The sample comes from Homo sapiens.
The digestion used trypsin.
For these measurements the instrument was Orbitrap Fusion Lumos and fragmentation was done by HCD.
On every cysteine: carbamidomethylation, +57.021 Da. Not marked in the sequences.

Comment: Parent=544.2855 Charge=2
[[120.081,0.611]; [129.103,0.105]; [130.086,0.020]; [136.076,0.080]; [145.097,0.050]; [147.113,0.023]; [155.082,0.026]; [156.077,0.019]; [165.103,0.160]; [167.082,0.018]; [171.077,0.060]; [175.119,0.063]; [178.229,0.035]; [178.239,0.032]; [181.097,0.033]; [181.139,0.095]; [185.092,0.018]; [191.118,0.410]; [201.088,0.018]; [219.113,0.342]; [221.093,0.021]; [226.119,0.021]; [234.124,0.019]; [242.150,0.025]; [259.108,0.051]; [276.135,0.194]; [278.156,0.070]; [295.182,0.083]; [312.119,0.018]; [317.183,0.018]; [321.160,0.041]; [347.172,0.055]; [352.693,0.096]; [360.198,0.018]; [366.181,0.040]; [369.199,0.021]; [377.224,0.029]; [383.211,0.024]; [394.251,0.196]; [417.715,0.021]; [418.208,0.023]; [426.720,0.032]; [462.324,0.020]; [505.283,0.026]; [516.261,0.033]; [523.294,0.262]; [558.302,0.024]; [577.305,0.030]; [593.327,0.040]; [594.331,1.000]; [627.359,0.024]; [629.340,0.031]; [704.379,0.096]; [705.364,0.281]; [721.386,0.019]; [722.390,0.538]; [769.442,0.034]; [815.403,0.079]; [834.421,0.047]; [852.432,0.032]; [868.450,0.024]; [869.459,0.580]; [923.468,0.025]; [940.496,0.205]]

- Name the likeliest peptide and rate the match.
  FAFQAEVNR(+6), probability 0.99

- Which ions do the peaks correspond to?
  immonium F 120.081
y1 181.139
a2 191.118
int(AE) 201.088
b2 219.113
int(FQ) 276.135
y2-NH3 278.156
y2 295.182
int(AFQ) 347.172
y6-H2O^2 352.693
b3 366.181
y3-NH3 377.224
y3 394.251
int(AFQA) 418.208
y7-NH3^2 426.720
y4-H2O 505.283
y4 523.294
y5-NH3 577.305
y5 594.331
y6-H2O 704.379
y6-NH3 705.364
y6 722.390
y7-NH3 852.432
y7 869.459
y8-NH3 923.468
y8 940.496

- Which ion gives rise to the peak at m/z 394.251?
  Ion: y3. m/z: 394.251. Corresponds to the last 3 residues (VNR), charge 1+.

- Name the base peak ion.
  The signal at m/z 594.331 corresponds to y5, namely the last 5 residues (AEVNR), charge 1+.

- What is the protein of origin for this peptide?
  Endoplasmin (HSP90B1, P14625), residues 76 to 84.